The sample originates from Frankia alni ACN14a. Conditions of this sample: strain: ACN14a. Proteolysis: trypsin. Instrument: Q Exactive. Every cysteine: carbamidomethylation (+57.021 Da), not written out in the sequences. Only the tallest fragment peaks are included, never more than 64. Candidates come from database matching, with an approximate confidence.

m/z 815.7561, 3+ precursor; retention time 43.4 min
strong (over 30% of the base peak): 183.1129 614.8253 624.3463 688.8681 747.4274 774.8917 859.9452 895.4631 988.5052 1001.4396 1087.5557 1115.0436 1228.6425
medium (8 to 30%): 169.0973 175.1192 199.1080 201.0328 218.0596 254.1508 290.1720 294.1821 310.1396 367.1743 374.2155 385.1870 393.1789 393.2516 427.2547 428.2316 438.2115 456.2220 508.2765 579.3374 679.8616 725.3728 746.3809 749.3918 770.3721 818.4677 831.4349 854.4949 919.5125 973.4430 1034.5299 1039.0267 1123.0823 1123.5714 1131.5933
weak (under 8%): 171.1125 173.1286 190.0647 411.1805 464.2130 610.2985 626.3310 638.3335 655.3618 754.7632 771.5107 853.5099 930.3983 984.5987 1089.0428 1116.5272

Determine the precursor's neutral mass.
Computed: 2444.246 Da. Method: (m/z − 1.00728) × 3.

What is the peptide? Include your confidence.
* VTAPTWAGIGDEPPAEPVSRPAAR [99%]

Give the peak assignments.
y17^2+ 859.9452; y12^2+ 624.3463; y18^2+ 895.4631; y15^2+ 774.8917; y13^2+ 688.8681; y21^2+ 1087.5557; y19^2+ 988.5052; b2-H2O 183.1129; y1 175.1192; y16^2+ 831.4349; y20^2+ 1039.0267; b3-H2O 254.1508; y21^3+ 725.3728; y13-H2O^2+ 679.8616; y8^2+ 427.2547; internal APTW 456.2220; internal PT 199.1080; y14^2+ 746.3809; internal PTW 385.1870; y22^2+ 1123.0823; internal PTW-H2O 367.1743; internal AP 169.0973; internal WAGI 428.2316; internal GI 171.1125; b6-H2O 638.3335; internal PTWAGI 626.3310; a2 173.1286
Looks chimeric with: GCPPVVDFDCAPPDTAPAPVAHR, charge 3, m/z 816.05; its peaks: b2 218.0596; y5 579.3374; b6 610.2985; y7 747.4274; y8 818.4677; y9 919.5125; y11 1131.5933; y12 1228.6425